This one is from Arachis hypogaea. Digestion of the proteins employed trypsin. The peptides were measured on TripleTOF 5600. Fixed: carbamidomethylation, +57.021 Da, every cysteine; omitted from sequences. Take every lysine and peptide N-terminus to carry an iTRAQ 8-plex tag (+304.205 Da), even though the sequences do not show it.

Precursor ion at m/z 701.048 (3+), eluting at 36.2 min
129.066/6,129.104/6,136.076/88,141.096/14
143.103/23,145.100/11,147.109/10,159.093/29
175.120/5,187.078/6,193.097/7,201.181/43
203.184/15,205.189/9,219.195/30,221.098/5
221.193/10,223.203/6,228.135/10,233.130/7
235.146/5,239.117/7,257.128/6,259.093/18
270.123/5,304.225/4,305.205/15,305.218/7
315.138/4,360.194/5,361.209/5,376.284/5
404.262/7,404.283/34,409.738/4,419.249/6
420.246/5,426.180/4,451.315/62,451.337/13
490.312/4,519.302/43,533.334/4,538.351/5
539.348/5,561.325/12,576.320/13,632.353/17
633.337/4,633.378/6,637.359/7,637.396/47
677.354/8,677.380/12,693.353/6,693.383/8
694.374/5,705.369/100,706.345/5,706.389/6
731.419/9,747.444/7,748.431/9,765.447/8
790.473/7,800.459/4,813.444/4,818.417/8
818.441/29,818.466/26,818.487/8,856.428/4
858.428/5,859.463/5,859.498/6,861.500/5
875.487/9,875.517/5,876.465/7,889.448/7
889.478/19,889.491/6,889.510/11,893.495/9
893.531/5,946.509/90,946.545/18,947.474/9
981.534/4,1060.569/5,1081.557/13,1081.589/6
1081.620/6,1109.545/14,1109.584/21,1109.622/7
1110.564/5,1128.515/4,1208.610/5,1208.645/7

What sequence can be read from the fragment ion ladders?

The precursor ion at m/z 701.048 carries charge 3+, so its neutral mass is 2100.122 Da.

The y ions, taken from the C-terminus, build up from water plus a proton (19.018):
y1 451.315: +432.297 = K(+304.21)
y2 637.396: +186.081 = W
y3 765.447: +128.051 = Q
From the last y ion to the intact peptide (MH+): 1335.68 = a stretch of undetermined residues

Beginning at a proton (1.007), read the b ions from the N-terminus:
b1 404.283: +403.276 = V with the terminal +304.21
b2 519.302: +115.019 = possibly D
b3 576.320: +57.018 = G
b4 705.369: +129.049 = E
b5 818.466: +113.097 = L/I
b6 889.491: +71.025 = A
b7 946.509: +57.018 = G
b8 1109.584: +163.075 = Y
b9 1208.645: +99.061 = V

From b 1208.645, y 765.447 and the neutral mass: 128.04 = Q

Putting the steps together: V<115.019>GELAGYVQQWK. This is not a full sequence. L is written for L/I.

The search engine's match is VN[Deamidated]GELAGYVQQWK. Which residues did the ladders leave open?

115.019 = N[Deamidated] (calculated 115.027)
Its calculated mass is 2100.147 Da, and the precursor gives 2100.122.

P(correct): 99%
Peak labels: 129.066 is internal AG | 136.076 is imm. Y | 159.093 is imm. W | 228.135 is internal VQ | 376.284 is a1 | 404.283 is b1 | 451.315 is y1 | 519.302 is b2 | 576.320 is b3 | 637.396 is y2 | 677.380 is a4 | 705.369 is b4 | 747.444 is y3-H2O | 748.431 is y3-NH3 | 765.447 is y3 | 800.459 is b5-H2O | 818.466 is b5 | 861.500 is a6 | 889.491 is b6 | 893.531 is y4 | 946.509 is b7 | 1109.584 is b8 | 1208.645 is b9